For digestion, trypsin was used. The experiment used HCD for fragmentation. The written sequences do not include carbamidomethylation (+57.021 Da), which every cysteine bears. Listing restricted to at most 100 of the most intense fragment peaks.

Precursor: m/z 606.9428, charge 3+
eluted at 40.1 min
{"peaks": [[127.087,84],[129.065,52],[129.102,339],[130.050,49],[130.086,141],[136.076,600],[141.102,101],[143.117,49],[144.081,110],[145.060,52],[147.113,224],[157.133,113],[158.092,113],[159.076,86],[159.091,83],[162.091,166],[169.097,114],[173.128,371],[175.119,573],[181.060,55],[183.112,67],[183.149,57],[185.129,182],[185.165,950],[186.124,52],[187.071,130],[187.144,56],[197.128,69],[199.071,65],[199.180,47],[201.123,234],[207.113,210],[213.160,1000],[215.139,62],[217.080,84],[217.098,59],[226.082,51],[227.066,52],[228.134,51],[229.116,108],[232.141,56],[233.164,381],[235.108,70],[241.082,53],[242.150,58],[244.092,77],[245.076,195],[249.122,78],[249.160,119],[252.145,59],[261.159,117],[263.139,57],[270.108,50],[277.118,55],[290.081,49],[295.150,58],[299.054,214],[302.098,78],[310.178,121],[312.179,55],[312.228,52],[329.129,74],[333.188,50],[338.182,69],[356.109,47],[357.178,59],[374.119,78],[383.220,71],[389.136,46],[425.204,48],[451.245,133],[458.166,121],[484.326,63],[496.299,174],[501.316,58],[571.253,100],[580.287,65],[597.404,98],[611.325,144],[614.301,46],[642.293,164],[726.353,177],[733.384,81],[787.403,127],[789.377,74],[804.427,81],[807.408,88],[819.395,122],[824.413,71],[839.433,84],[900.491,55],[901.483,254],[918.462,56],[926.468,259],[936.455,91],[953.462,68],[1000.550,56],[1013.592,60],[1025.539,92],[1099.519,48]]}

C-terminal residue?
R (arginine).

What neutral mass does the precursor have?
A neutral mass of 1817.807 Da follows from (m/z − 1.00728) × 3.

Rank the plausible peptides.
FSGEDEEVSIDDLAHR
Estimated probability: 99%
Close rivals: nothing close

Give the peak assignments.
175.119 (y1), 926.468 (y8), 207.113 (a2), 726.353 (y6), 496.299 (y4), 611.325 (y5), 158.092 (y1-NH3), 1025.539 (y9), 839.433 (y7), 383.220 (y3), 235.108 (b2), 217.098 (b2-H2O), 295.150 (y2-NH3), 312.179 (y2)

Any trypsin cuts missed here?
No site was missed.